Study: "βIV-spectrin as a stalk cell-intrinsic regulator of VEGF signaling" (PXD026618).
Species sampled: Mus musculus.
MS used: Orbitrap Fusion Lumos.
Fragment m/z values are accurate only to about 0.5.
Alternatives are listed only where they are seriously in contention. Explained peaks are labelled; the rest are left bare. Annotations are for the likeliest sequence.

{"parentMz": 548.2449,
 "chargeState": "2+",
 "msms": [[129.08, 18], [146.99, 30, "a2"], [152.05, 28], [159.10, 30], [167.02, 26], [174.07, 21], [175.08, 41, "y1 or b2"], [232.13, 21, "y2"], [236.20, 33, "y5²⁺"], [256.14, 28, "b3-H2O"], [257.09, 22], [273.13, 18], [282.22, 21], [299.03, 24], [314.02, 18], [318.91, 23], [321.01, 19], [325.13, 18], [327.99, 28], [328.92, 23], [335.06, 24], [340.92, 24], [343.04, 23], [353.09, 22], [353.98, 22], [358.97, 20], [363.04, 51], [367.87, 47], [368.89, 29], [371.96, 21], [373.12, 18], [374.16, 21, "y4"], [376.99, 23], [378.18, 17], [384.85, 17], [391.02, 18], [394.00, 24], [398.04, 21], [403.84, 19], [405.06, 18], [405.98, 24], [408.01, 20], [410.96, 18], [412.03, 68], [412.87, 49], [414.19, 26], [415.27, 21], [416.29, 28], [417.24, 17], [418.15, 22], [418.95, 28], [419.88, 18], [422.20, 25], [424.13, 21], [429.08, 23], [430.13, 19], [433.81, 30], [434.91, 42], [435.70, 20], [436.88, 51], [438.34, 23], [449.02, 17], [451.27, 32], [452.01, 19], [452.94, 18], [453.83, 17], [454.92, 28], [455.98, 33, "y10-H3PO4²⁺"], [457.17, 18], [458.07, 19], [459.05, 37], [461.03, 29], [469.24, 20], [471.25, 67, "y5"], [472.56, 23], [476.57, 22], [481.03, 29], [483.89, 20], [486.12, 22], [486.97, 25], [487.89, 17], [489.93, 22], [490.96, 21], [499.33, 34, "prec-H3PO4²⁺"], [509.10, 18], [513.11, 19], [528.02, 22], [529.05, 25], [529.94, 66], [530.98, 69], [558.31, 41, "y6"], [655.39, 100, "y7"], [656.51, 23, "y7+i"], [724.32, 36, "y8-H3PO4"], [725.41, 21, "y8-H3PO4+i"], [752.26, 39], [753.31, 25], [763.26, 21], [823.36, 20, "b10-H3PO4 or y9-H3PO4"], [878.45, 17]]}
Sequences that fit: {"SSVS(ph)PSPAAGR": 0.70, "SS(ph)VSPSPAAGR": 0.20, "S(ph)SVSPSPAAGR": 0.10}
The site of the modification is ambiguous.
Organism: Mus musculus | Neutral mass: 1094.475 Da